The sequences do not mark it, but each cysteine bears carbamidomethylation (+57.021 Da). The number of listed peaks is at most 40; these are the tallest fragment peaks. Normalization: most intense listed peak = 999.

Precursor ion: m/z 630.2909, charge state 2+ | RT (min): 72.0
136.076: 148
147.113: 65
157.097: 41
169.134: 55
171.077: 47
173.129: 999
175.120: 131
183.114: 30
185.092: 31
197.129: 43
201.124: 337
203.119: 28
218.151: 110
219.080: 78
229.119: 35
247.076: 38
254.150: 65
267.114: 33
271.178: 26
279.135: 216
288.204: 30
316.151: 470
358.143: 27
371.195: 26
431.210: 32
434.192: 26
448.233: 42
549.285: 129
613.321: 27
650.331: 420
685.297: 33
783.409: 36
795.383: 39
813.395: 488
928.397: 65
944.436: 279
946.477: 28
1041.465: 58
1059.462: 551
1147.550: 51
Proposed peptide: SLDMYTTCLR, probability 99%
Modifications: only the fixed ones; Formula: C52H86N14O18S2; Matched intensity: 79%
Assigned peaks: 136.076: imm(Y) | 173.129: a(2) | 175.120: y(1) | 183.114: b(2)-H2O | 201.124: b(2) | 219.080: internal-DM-CO | 229.119: internal-LD | 247.076: internal-DM | 271.178: y(2)-NH3 | 288.204: y(2) | 316.151: b(3) | 431.210: y(3)-NH3 | 448.233: y(3) | 549.285: y(4) | 650.331: y(5) | 795.383: y(6)-H2O | 813.395: y(6) | 944.436: y(7) | 1059.462: y(8)

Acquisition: Organism: Bombyx mori. Recorded for this sample: material: whole animal; time: pupa, day 3 post-pupation; stage: pupa. Peptides were generated by digestion with trypsin. Instrument = Orbitrap Exploris 480; fragmentation = HCD.